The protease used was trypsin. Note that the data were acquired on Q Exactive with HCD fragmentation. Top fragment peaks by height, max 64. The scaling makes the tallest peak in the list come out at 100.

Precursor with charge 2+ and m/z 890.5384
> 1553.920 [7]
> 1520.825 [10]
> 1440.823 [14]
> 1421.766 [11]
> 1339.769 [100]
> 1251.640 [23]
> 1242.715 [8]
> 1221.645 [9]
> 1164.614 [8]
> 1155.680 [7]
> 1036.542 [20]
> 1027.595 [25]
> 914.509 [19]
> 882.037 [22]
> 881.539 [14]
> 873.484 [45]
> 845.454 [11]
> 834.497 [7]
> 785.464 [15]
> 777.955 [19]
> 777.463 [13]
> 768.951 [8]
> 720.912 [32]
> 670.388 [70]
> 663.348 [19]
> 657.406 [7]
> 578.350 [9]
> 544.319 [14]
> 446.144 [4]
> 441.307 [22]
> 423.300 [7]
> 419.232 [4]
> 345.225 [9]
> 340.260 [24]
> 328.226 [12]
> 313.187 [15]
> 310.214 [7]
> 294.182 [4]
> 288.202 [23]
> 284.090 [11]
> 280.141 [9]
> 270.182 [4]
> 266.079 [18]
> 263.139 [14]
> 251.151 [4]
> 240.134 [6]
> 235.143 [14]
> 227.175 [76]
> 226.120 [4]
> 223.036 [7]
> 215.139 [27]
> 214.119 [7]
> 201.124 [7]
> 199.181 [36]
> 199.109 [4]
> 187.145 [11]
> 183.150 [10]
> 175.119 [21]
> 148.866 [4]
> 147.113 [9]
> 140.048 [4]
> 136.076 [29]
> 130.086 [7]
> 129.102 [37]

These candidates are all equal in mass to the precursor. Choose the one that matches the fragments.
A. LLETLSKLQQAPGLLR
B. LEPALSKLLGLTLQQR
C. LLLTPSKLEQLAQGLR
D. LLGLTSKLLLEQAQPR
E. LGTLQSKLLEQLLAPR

Answer: C, LLLTPSKLEQLAQGLR. Ion types: b and y; matched: 6 for A, 2 for B, 19 for C, 4 for D and 1 for E.

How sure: 99%
Peaks accounted for: 175.119 y1+; 187.145 LT-CO internal; 199.109 TP internal; 199.181 a2+; 215.139 LT internal; 227.175 b2+; 288.202 y2+; 310.214 LLT-H2O internal; 313.187 PSK internal; 328.226 LLT internal; 340.260 b3+; 345.225 y3+; 423.300 b4-H2O+; 441.307 b4+; 544.319 y5+; 578.350 y10++; 657.406 y6+; 670.388 y12++; 720.912 y13++; 777.463 y14++; 785.464 y7+; 881.539 precursor-H2O++; 882.037 precursor-H2O++ M+1; 914.509 y8+; 1027.595 y9+; 1155.680 y10+; 1242.715 y11+; 1339.769 y12+; 1440.823 y13+